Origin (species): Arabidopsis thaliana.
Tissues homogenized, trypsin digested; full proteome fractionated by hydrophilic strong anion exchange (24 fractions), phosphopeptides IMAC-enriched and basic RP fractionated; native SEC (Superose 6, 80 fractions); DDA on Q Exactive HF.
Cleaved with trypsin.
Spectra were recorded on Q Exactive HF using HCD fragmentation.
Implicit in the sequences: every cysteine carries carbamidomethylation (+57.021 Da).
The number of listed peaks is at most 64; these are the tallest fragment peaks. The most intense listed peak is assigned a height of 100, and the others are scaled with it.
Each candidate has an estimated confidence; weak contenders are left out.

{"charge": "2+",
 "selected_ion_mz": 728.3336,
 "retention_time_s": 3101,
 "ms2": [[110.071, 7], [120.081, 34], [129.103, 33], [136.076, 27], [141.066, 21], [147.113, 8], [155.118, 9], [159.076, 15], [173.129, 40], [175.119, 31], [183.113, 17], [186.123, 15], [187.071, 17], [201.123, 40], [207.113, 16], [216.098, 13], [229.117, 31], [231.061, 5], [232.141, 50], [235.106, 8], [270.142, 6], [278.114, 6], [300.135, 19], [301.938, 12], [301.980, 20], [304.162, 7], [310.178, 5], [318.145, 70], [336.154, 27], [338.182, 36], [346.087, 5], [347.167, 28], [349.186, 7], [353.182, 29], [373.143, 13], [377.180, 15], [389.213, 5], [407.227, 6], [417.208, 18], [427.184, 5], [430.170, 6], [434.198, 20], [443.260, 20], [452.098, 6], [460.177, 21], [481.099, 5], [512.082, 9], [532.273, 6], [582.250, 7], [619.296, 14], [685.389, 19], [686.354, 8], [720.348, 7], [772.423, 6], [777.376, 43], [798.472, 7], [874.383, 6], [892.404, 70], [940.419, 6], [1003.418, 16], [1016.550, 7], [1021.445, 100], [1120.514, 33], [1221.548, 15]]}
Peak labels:
- 175.119: y1
- 304.162: y2
- 532.273: y4
- 619.296: y5
- 720.348: y6
- 777.376: y7
- 892.404: y8
- 1021.445: y9
- 1120.514: y10
- 1221.548: y11
- 235.106: b2
- 336.154: b3
- 874.383: y8-H2O
- 1003.418: y9-H2O
- 318.145: b3-H2O
- 417.208: b4-H2O
- 207.113: a2
- 141.066: internal GT-H2O
- 159.076: internal GT
- 173.129: internal TV-CO
- 183.113: internal TV-H2O
- 201.123: internal TV
- 229.117: internal VE
- 120.081: immonium F
First choice: FSTVEN(deam)GTSDIER [confident, 99%]
Formula: C60H94N16O26
Monoisotopic mass: 1454.6525 Da
Backbone bonds with an ion: 10 of 12
Precursor neutral mass: 1454.653 Da